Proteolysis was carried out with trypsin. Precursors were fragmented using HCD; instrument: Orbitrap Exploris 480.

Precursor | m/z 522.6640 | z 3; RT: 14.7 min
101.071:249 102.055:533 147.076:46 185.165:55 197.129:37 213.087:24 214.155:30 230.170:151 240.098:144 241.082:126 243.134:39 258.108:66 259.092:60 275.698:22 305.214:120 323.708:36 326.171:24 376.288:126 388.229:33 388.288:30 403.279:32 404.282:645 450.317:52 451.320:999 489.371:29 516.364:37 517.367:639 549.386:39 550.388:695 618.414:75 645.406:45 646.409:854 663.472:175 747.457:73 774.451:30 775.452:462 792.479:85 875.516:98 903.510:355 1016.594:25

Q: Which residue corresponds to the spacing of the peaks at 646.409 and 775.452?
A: With a residue mass of 129.043, glutamate (E) matches the gap of 129.043.

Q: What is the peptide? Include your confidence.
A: [+304.2071]-VLEEQLVK[+304.2071]
Confidence: 0.99

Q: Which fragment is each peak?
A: 101.071 [Q immonium], 102.055 [E immonium], 240.098 [int EQ-H2O], 241.082 [int EE-H2O], 243.134 [int LE], 258.108 [int EQ], 259.092 [int EE], 275.698 [y2++], 305.214 [tag ion], 376.288 [a1+], 404.282 [b1+], 451.320 [y1+], 489.371 [a2+], 517.367 [b2+], 550.388 [y2+], 618.414 [a3+], 646.409 [b3+], 663.472 [y3+], 747.457 [a4+], 775.452 [b4+], 875.516 [a5+], 903.510 [b5+], 1016.594 [b6+]